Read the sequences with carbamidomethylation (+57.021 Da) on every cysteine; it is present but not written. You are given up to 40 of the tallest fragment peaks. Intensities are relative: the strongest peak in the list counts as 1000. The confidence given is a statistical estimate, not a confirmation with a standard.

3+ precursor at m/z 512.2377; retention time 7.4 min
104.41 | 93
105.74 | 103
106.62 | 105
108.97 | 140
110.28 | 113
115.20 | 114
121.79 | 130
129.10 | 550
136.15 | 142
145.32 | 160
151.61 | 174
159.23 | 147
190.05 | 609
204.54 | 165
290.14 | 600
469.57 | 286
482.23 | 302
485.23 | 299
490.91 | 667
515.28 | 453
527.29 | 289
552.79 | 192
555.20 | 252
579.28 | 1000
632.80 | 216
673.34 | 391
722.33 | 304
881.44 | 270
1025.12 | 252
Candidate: [+42.0106]-M[+15.9949]NNHVSSKPSTM[+15.9949]K - 90%
Formula: C61H103N19O23S2
Calculated monoisotopic mass: 1533.6916 Da
Error: -0.2 ppm
Intensity explained: 60%
Species: Homo sapiens
Order not shown by the fragments: N2-H4, S6-K8, S10-K13
Peak identities:
104.41 | 93 ?
105.74 | 103 ?
106.62 | 105 ?
108.97 | 140 ?
110.28 | 113 ?
115.20 | 114 ?
121.79 | 130 ?
129.10 | 550 y1-H2O
136.15 | 142 ?
145.32 | 160 ?
151.61 | 174 ?
159.23 | 147 ?
190.05 | 609 b1
204.54 | 165 ?
290.14 | 600 y5 2+
469.57 | 286 ?
482.23 | 302 y4
485.23 | 299 ?
490.91 | 667 precursor-CH4SO 3+
515.28 | 453 y5-CH4SO
527.29 | 289 ?
552.79 | 192 ?
555.20 | 252 b4
579.28 | 1000 y5
632.80 | 216 ?
673.34 | 391 y12 2+
722.33 | 304 ?
881.44 | 270 y8
1025.12 | 252 ?

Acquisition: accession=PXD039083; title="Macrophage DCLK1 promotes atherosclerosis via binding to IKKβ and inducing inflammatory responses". Biological source: Homo sapiens. Sample details: strain: HEK293T; material: cell lysate immunoprecipitate; genotype: Flag-DCLK1 overexpression; extract: co-immunoprecipitation. The digestion used trypsin. How were the spectra acquired? On Q Exactive Plus, using HCD.